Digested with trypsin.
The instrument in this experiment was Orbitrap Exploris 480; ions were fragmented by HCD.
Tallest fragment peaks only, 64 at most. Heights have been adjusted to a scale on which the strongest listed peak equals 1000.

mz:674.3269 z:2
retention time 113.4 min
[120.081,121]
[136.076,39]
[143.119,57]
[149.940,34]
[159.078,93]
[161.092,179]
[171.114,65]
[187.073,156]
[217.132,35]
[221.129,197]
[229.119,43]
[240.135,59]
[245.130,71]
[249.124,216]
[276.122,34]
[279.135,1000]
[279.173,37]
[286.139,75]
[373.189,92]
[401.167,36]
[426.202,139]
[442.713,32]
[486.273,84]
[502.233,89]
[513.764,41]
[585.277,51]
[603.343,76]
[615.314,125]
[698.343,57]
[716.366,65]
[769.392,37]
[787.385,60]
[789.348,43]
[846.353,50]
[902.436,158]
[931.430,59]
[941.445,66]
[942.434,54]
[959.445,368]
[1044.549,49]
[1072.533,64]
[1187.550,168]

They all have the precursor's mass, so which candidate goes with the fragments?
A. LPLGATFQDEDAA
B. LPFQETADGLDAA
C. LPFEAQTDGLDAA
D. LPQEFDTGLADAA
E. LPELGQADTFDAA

Answer: B
Matched b and y ions stand at 4 for A, 10 for B, 7 for C, 5 for D and 4 for E.

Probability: 0.99
Peaks accounted for: 120.081 -> immonium F | 161.092 -> y(2) | 276.122 -> y(3) | 286.139 -> DGL internal | 373.189 -> PFQ internal | 401.167 -> DGLD internal | 486.273 -> b(4) | 502.233 -> PFQE internal | 615.314 -> b(5) | 698.343 -> b(6)-H2O | 716.366 -> b(6) | 769.392 -> b(7)-H2O | 787.385 -> b(7) | 902.436 -> b(8) | 941.445 -> b(9)-H2O | 942.434 -> b(9)-NH3 | 959.445 -> b(9) | 1072.533 -> b(10) | 1187.550 -> b(11)